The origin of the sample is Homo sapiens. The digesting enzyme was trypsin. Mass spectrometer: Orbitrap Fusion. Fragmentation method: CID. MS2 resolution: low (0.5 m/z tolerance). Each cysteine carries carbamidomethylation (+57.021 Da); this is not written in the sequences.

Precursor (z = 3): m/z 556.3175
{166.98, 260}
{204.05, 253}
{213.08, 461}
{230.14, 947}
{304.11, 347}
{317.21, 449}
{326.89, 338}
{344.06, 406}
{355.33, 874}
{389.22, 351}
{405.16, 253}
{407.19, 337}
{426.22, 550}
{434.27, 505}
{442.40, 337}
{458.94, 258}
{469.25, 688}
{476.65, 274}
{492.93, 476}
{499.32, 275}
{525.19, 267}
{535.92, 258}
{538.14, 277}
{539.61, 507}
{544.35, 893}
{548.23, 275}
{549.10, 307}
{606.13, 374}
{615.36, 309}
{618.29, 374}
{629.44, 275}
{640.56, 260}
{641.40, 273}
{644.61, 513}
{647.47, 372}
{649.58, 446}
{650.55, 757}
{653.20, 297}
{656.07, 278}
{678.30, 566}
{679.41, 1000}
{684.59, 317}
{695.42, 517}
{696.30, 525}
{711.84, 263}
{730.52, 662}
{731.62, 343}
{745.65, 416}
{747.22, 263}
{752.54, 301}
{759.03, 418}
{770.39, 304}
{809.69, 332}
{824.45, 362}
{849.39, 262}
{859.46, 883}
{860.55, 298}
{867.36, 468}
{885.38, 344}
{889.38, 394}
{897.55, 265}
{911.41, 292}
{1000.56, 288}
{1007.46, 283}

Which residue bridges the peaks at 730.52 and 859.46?
The observed gap, 128.94, agrees with the residue mass of glutamate (E), 129.04.

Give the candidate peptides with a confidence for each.
LLQPQVEESVLNLGK
How sure: confident

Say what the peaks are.
204.05 is y2, 317.21 is y3, 355.33 is b3, 405.16 is b7++, 434.27 is b4-H2O, 469.25 is b8++, 544.35 is y5, 679.41 is b6, 730.52 is y7, 731.62 is y7 isotope, 859.46 is y8, 860.55 is y8 isotope

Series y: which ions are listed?
y2, y3, y5, y7 and y8.

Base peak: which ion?
m/z 679.41 is due to b6, that is, the first 6 residues (LLQPQV), charge 1+.

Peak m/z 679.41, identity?
The peak at m/z 679.41 comes from b6, that is, the first 6 residues (LLQPQV), charge 1+.